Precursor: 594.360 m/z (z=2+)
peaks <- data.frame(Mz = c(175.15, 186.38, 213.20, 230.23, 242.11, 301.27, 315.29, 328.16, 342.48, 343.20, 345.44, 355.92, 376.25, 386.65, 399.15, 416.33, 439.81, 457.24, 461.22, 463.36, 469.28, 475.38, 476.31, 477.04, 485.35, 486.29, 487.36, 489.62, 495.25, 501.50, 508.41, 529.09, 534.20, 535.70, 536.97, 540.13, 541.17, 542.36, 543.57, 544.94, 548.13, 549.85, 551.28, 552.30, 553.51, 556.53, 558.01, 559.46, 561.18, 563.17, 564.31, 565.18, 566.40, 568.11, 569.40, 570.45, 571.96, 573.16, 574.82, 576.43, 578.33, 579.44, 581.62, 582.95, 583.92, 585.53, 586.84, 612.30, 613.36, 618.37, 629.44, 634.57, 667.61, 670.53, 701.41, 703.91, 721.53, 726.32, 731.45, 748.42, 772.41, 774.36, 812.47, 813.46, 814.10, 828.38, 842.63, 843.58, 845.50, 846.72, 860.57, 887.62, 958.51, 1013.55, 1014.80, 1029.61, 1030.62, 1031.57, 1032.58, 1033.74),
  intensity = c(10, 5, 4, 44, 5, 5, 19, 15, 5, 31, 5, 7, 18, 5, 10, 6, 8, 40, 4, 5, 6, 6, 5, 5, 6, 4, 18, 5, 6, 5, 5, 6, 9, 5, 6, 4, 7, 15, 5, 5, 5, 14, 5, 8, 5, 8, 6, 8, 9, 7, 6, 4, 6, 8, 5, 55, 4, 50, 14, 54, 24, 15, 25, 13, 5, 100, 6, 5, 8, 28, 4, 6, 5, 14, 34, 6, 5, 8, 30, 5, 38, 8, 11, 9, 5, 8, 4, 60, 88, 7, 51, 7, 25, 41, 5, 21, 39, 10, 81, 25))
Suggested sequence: [+229.1629]-LNIMAAK[+42.0106]R - very high
PTMs: a TMT 6/10/11-plex tag on the N-terminus and acetylation on K7 | Theoretical neutral mass: 1186.7059 Da | Explained intensity: 42% | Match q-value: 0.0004 | From protein: Catenin alpha-1 (CTNNA1, P35221) | Position in protein: 187-194 | Species: Homo sapiens | Observed mass: 1186.705 Da
Peak annotations:
m/z 175.15: y1
m/z 416.33: y3
m/z 487.36: y4
m/z 618.37: y5
m/z 731.45: y6
m/z 845.50: y7
m/z 343.20: b1
m/z 457.24: b2
m/z 570.45: b3
m/z 701.41: b4
m/z 772.41: b5
m/z 843.58: b6
m/z 1013.55: b7
m/z 328.16: y2-NH3
m/z 469.28: y4-H2O
m/z 828.38: y7-NH3
m/z 552.30: b3-H2O
m/z 315.29: a1
m/z 542.36: a3
m/z 585.53: prec-H2O^2

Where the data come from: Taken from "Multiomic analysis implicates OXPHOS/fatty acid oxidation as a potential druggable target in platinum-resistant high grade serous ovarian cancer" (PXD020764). The specimen is from Homo sapiens. Cell lysates digested, acetyl-lysine peptides enriched with an antibody, TMT-10plex labelled with a pooled bridge channel, analysed by LC-MS/MS on an Orbitrap Fusion. Sample conditions: material: cells; health: high grade serous ovarian cancer; extract: acetyl-lysine peptide enrichment (acetylome); multiplexed conditions: cell line pairs (platinum-sensitive and resistant), carboplatin 8 h, 24 h or vehicle, plus bridge channel. Protein digestion was performed with trypsin. Fragmentation: CID; instrument: Orbitrap Fusion. The fragment scans are low resolution (about ±0.5 m/z).